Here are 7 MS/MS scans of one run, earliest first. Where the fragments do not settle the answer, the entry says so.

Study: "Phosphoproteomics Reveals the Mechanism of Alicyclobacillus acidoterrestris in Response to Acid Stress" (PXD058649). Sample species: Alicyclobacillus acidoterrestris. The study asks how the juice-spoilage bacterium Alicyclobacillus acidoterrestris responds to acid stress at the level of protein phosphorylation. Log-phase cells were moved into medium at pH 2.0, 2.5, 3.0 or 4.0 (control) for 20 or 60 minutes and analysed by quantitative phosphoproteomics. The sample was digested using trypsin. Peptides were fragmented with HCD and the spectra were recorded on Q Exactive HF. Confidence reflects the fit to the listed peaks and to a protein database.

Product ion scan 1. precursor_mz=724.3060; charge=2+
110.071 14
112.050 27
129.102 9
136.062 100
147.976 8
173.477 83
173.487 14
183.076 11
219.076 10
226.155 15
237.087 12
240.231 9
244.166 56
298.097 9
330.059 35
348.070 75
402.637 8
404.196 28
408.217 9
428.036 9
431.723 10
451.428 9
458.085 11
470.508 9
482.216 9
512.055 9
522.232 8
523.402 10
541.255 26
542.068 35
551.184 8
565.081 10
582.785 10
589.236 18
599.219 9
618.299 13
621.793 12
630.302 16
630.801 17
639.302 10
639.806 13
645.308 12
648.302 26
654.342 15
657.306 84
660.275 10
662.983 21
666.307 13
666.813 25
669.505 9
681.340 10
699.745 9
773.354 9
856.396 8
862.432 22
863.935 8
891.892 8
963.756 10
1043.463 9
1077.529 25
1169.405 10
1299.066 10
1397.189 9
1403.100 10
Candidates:
  MAS(ph)SQHAIHC(cam)PK with an M+1 precursor, 80%
  MASS(ph)QHAIHC(cam)PK with an M+1 precursor, 5%
Annotation for the leading candidate:
110.071 14 H immonium
112.050 27 ?
129.102 9 y1-H2O
136.062 100 ?
147.976 8 ?
173.477 83 ?
173.487 14 ?
183.076 11 ?
219.076 10 ?
226.155 15 y2-H2O
237.087 12 ?
240.231 9 ?
244.166 56 y2
298.097 9 ?
330.059 35 ?
348.070 75 ?
402.637 8 ?
404.196 28 y3
408.217 9 ?
428.036 9 ?
431.723 10 y7++
451.428 9 ?
458.085 11 ?
470.508 9 ?
482.216 9 ?
512.055 9 ?
522.232 8 ?
523.402 10 ?
541.255 26 y4
542.068 35 ?
551.184 8 ?
565.081 10 ?
582.785 10 ?
589.236 18 ?
599.219 9 ?
618.299 13 ?
621.793 12 ?
630.302 16 ?
630.801 17 ?
639.302 10 ?
639.806 13 ?
645.308 12 ?
648.302 26 ?
654.342 15 y5
657.306 84 ?
660.275 10 ?
662.983 21 ?
666.307 13 ?
666.813 25 ?
669.505 9 ?
681.340 10 ?
699.745 9 ?
773.354 9 ?
856.396 8 ?
862.432 22 y7
863.935 8 ?
891.892 8 ?
963.756 10 ?
1043.463 9 ?
1077.529 25 y9
1169.405 10 ?
1299.066 10 ?
1397.189 9 ?
1403.100 10 ?

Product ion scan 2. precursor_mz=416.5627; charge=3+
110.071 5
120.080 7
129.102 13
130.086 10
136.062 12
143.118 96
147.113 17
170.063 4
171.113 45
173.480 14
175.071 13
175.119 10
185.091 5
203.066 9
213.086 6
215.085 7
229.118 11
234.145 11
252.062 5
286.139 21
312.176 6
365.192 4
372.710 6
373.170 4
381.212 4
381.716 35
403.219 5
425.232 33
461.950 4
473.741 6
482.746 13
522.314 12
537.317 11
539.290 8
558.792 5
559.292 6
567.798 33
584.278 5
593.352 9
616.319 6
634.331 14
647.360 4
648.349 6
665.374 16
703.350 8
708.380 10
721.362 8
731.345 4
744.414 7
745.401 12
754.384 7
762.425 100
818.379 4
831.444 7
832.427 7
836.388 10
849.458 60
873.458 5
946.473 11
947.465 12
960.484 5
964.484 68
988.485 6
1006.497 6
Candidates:
  IGLDSPQRFSK, 99%
Annotation:
110.071 5 ?
120.080 7 F immonium
129.102 13 y1-H2O
130.086 10 y1-NH3
136.062 12 ?
143.118 96 a2
147.113 17 y1
170.063 4 ?
171.113 45 b2
173.480 14 ?
175.071 13 internal DS-CO
175.119 10 ?
185.091 5 internal SP
203.066 9 internal DS
213.086 6 ?
215.085 7 ?
229.118 11 internal LD
234.145 11 y2
252.062 5 ?
286.139 21 internal GLD
312.176 6 ?
365.192 4 ?
372.710 6 y6-H2O++
373.170 4 internal GLDS
381.212 4 y3
381.716 35 y6++
403.219 5 ?
425.232 33 y7++
461.950 4 ?
473.741 6 y8-H2O++
482.746 13 y8++
522.314 12 ?
537.317 11 y4
539.290 8 y9++
558.792 5 y10-H2O++
559.292 6 y10-H2O++ M+1
567.798 33 y10++
584.278 5 ?
593.352 9 ?
616.319 6 internal PQRFS
634.331 14 ?
647.360 4 y5-H2O
648.349 6 y5-NH3
665.374 16 y5
703.350 8 ?
708.380 10 ?
721.362 8 ?
731.345 4 ?
744.414 7 y6-H2O
745.401 12 y6-NH3
754.384 7 ?
762.425 100 y6
818.379 4 ?
831.444 7 y7-H2O
832.427 7 y7-NH3
836.388 10 ?
849.458 60 y7
873.458 5 ?
946.473 11 y8-H2O
947.465 12 y8-NH3
960.484 5 ?
964.484 68 y8
988.485 6 ?
1006.497 6 ?

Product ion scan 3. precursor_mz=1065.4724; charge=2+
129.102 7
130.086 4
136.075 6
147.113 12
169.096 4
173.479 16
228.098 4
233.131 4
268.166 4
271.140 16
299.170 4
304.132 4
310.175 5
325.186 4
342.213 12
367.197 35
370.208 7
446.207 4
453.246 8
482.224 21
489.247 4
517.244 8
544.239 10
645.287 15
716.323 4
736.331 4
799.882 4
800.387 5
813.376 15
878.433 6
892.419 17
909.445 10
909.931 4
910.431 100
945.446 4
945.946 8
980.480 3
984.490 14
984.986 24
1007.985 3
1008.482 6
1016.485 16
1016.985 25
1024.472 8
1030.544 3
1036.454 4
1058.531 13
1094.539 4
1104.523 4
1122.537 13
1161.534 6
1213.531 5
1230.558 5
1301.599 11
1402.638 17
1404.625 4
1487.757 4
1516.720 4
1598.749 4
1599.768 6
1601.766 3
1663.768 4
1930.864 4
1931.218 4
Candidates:
  AAAGVM(ox)ITAS(ph)HNPPAYN(deam)GYK, 90%
Annotation:
129.102 7 y1-H2O
130.086 4 y1-NH3
136.075 6 Y immonium
147.113 12 y1
169.096 4 internal PA
173.479 16 ?
228.098 4 ?
233.131 4 ?
268.166 4 ?
271.140 16 b4
299.170 4 internal AAGV
304.132 4 internal GVM(ox)
310.175 5 y2
325.186 4 ?
342.213 12 a5
367.197 35 y3
370.208 7 b5
446.207 4 ?
453.246 8 b6-CH4SO
482.224 21 y4
489.247 4 a6
517.244 8 b6
544.239 10 internal PPAYN(deam)
645.287 15 y5
716.323 4 y6
736.331 4 ?
799.882 4 ?
800.387 5 ?
813.376 15 y7
878.433 6 ?
892.419 17 ?
909.445 10 ?
909.931 4 y17-H3PO4++
910.431 100 y8
945.446 4 y18-H3PO4++
945.946 8 y18-H3PO4++ M+1
980.480 3 ?
984.490 14 ?
984.986 24 ?
1007.985 3 ?
1008.482 6 ?
1016.485 16 p-H3PO4++
1016.985 25 p-H3PO4++ M+1
1024.472 8 y9
1030.544 3 ?
1036.454 4 ?
1058.531 13 ?
1094.539 4 ?
1104.523 4 ?
1122.537 13 b12-H3PO4
1161.534 6 y10
1213.531 5 ?
1230.558 5 y11-H3PO4
1301.599 11 y12-H3PO4
1402.638 17 y13-H3PO4
1404.625 4 ?
1487.757 4 ?
1516.720 4 ?
1598.749 4 ?
1599.768 6 ?
1601.766 3 ?
1663.768 4 ?
1930.864 4 ?
1931.218 4 ?

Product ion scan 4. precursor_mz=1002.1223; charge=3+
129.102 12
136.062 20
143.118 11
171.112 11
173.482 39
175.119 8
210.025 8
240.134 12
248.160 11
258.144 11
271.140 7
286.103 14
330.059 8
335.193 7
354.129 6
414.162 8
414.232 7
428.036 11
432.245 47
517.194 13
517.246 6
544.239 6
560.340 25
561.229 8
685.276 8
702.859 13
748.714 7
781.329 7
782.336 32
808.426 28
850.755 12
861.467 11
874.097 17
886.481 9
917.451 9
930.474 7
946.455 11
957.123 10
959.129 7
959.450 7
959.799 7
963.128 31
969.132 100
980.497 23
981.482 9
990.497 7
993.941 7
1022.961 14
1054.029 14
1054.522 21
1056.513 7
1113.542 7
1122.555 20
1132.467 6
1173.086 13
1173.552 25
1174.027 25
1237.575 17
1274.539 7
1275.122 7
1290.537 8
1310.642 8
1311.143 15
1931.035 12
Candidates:
  S(ph)SEAGFTHFTQDGRPVMVDVSDKPSTK with an M+1 precursor, 55%
  SS(ph)EAGFTHFTQDGRPVMVDVSDKPSTK with an M+1 precursor, 45%
Annotation for the leading candidate:
129.102 12 y1-H2O
136.062 20 ?
143.118 11 ?
171.112 11 ?
173.482 39 ?
175.119 8 ?
210.025 8 ?
240.134 12 ?
248.160 11 y2
258.144 11 ?
271.140 7 ?
286.103 14 b3-H3PO4
330.059 8 ?
335.193 7 y3
354.129 6 ?
414.162 8 b5-H3PO4
414.232 7 y4-H2O
428.036 11 ?
432.245 47 y4
517.194 13 ?
517.246 6 ?
544.239 6 ?
560.340 25 y5
561.229 8 b6-H3PO4
685.276 8 ?
702.859 13 ?
748.714 7 ?
781.329 7 ?
782.336 32 ?
808.426 28 y15++
850.755 12 ?
861.467 11 y8
874.097 17 y24+++
886.481 9 ?
917.451 9 ?
930.474 7 ?
946.455 11 ?
957.123 10 ?
959.129 7 ?
959.450 7 ?
959.799 7 ?
963.128 31 ?
969.132 100 p-H3PO4+++
980.497 23 y18++
981.482 9 ?
990.497 7 ?
993.941 7 ?
1022.961 14 b19-H3PO4++
1054.029 14 y19++
1054.522 21 y19++ M+1
1056.513 7 ?
1113.542 7 y20-H2O++
1122.555 20 y20++
1132.467 6 ?
1173.086 13 y21++
1173.552 25 ?
1174.027 25 ?
1237.575 17 b23-H3PO4++
1274.539 7 ?
1275.122 7 y23++
1290.537 8 b12-H3PO4
1310.642 8 y24++
1311.143 15 y24++ M+1
1931.035 12 ?

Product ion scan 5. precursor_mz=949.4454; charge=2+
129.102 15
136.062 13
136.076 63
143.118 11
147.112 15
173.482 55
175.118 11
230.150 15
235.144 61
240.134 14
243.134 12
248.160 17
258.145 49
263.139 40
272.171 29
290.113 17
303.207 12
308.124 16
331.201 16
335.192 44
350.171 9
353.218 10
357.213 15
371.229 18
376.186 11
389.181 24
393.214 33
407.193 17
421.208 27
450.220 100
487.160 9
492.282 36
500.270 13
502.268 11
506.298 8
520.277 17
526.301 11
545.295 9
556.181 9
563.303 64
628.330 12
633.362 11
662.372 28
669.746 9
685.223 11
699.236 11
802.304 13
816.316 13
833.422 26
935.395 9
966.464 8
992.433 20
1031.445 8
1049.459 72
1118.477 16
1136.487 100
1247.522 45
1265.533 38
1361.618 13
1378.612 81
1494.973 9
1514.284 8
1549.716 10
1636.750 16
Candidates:
  VYSGILES(ph)GSYVLN(deam)STK, 90%
Annotation:
129.102 15 y1-H2O
136.062 13 ?
136.076 63 Y immonium
143.118 11 ?
147.112 15 y1
173.482 55 ?
175.118 11 ?
230.150 15 y2-H2O
235.144 61 a2
240.134 14 internal SGI-H2O
243.134 12 internal LE
248.160 17 y2
258.145 49 internal SGI
263.139 40 b2
272.171 29 ?
290.113 17 internal YSG-H2O
303.207 12 ?
308.124 16 internal YSG
331.201 16 ?
335.192 44 y3
350.171 9 b3
353.218 10 ?
357.213 15 ?
371.229 18 internal SGIL
376.186 11 ?
389.181 24 b4-H2O
393.214 33 ?
407.193 17 b4
421.208 27 internal YSGI
450.220 100 y4
487.160 9 ?
492.282 36 a5
500.270 13 ?
502.268 11 b5-H2O
506.298 8 ?
520.277 17 b5
526.301 11 ?
545.295 9 y5-H2O
556.181 9 ?
563.303 64 y5
628.330 12 ?
633.362 11 b6
662.372 28 y6
669.746 9 ?
685.223 11 ?
699.236 11 ?
802.304 13 ?
816.316 13 ?
833.422 26 ?
935.395 9 ?
966.464 8 ?
992.433 20 ?
1031.445 8 ?
1049.459 72 ?
1118.477 16 y10-H2O
1136.487 100 y10
1247.522 45 y11-H2O
1265.533 38 y11
1361.618 13 ?
1378.612 81 y12
1494.973 9 ?
1514.284 8 ?
1549.716 10 ?
1636.750 16 ?

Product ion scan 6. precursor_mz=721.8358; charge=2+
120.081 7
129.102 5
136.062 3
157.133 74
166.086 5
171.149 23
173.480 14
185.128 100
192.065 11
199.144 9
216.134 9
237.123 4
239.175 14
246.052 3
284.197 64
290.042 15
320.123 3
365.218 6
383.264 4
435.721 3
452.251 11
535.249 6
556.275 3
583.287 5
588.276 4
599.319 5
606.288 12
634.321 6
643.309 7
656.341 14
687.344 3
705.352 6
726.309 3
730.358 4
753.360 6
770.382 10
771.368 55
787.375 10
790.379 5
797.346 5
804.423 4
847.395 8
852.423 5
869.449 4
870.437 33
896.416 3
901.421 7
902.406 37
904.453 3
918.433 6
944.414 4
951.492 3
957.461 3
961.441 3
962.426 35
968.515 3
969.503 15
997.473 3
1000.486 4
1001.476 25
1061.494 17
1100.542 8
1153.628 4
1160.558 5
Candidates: no peptide assigned

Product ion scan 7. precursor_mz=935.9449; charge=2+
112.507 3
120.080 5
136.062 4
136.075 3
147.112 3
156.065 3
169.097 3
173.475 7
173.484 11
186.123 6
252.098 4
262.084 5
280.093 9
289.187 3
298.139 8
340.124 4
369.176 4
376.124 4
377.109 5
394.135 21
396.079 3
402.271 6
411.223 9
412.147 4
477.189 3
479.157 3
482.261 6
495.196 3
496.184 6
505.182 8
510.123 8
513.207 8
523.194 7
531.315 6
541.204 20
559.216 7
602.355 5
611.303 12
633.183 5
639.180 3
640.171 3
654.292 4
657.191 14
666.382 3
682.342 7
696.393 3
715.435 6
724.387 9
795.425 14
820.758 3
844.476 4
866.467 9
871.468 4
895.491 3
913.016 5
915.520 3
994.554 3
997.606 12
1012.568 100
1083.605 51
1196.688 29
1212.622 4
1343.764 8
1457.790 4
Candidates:
  MS(ph)NNFLAPAEIAELAAK with an M+1 precursor, 95%
Annotation:
112.507 3 ?
120.080 5 F immonium
136.062 4 ?
136.075 3 ?
147.112 3 y1
156.065 3 ?
169.097 3 internal AP
173.475 7 ?
173.484 11 ?
186.123 6 ?
252.098 4 ?
262.084 5 ?
280.093 9 ?
289.187 3 y3
298.139 8 internal PAE
340.124 4 ?
369.176 4 internal APAE
376.124 4 ?
377.109 5 ?
394.135 21 ?
396.079 3 ?
402.271 6 y4
411.223 9 internal PAEI
412.147 4 ?
477.189 3 ?
479.157 3 ?
482.261 6 internal PAEIA
495.196 3 ?
496.184 6 ?
505.182 8 ?
510.123 8 ?
513.207 8 ?
523.194 7 ?
531.315 6 y5
541.204 20 ?
559.216 7 ?
602.355 5 y6
611.303 12 internal PAEIAE
633.183 5 ?
639.180 3 ?
640.171 3 ?
654.292 4 ?
657.191 14 ?
666.382 3 ?
682.342 7 ?
696.393 3 ?
715.435 6 y7
724.387 9 ?
795.425 14 ?
820.758 3 ?
844.476 4 y8
866.467 9 ?
871.468 4 ?
895.491 3 ?
913.016 5 ?
915.520 3 y9
994.554 3 y10-H2O
997.606 12 ?
1012.568 100 y10
1083.605 51 y11
1196.688 29 y12
1212.622 4 ?
1343.764 8 y13
1457.790 4 y14